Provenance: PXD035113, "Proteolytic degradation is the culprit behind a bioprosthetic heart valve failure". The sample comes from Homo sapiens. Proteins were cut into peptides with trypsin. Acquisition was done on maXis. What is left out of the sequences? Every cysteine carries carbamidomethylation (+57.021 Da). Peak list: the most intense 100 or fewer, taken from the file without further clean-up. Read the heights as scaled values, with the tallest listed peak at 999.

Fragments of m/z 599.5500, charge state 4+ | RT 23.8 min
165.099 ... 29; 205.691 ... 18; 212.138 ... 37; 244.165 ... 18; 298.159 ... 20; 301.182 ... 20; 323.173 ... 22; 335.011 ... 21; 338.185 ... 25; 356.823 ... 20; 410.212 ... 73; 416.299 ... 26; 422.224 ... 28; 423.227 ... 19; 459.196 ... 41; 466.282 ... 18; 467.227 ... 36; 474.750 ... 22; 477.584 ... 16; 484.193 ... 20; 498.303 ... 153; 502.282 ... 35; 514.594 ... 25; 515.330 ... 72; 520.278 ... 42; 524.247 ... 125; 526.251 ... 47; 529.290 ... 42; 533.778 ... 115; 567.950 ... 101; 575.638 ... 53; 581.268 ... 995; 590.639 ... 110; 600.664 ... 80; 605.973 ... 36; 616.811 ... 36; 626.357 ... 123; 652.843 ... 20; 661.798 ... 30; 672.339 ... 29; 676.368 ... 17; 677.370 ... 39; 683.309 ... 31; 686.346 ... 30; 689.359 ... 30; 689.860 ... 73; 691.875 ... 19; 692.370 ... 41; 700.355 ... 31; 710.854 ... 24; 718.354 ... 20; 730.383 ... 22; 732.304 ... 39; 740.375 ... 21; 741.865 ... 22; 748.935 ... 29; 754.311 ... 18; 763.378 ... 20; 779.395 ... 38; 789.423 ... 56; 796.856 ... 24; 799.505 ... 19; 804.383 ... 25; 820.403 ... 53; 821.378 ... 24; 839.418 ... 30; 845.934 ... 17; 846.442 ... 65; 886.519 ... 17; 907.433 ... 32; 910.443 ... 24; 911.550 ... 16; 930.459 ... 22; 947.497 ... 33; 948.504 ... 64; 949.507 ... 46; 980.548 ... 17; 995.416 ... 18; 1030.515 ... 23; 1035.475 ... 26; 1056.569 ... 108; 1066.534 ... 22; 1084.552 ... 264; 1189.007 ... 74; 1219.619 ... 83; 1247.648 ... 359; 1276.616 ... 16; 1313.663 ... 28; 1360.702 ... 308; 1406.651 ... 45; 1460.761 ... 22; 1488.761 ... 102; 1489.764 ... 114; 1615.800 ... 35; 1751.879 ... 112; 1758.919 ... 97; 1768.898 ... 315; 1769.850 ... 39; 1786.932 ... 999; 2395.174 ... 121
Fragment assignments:
- y5+, 581.268
- b11+, 1360.702
- b9+, 1084.552
- b4+, 498.303
- y4+, 524.247
- b5+, 626.357
- precursor+, 2395.174
- b9-H2O++, 533.778
- b12+ iso1, 1489.764
- b12+, 1488.761
- b15+++, 567.950
- b7+, 846.442
- b6+, 789.423
- y8-H2O+, 820.403
- internal-YGTH, 459.196
- y16+, 1769.850
- b13++, 779.395
- y3+, 467.227
- b8+, 947.497
- y9+, 907.433
- b11-NH3++, 672.339
- y10+, 1035.475
- y2+, 338.185
- y8-NH3+, 821.378
- b9-H2O+, 1066.534
- a12+, 1460.761
- b8-NH3+, 930.459
- y7-H2O+, 763.378
Candidate: RLIDQYGTHYLQS(-h2o)GSLGGEYR
Conf.: possible, 60%
Other possibilities: RLIDQYGTHYLQSGS(-h2o)LGGEYR, unlikely, 25%
The doubt is over which residue is modified.
Source protein: Complement component C7 (C7, P10643) | Organism: Homo sapiens